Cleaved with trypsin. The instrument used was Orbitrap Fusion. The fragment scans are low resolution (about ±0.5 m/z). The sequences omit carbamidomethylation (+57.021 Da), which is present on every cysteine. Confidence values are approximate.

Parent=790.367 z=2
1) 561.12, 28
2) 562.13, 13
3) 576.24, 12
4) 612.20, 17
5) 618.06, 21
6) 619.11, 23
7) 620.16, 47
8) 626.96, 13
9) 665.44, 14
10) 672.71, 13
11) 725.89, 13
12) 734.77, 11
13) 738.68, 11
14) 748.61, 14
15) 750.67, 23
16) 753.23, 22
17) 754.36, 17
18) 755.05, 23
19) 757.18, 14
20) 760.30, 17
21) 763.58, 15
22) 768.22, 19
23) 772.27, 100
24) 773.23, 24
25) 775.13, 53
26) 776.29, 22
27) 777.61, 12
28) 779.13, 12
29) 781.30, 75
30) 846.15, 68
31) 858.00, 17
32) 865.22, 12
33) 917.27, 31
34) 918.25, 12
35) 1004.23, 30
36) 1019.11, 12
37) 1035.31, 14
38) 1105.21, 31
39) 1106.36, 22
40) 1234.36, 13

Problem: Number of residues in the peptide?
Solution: The peptide has 14 residues.

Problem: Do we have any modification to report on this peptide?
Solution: The answer is no.

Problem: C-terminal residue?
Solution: Arginine [R].

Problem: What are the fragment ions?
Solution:
  561.12 y4
  562.13 y4 iso1
  757.18 y6-18
  775.13 y6
  776.29 y6 iso1
  781.30 precursor-18^2
  846.15 y7
  917.27 y8
  918.25 y8 iso1
  1004.23 y9
  1105.21 y10
  1106.36 y10 iso1
  1234.36 y11

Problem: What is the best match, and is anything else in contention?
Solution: MTLETSAADVQEER - 99%

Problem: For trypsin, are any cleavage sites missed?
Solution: Zero missed sites.

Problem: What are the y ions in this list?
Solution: y4, y6, y7, y8, y9, y10 and y11.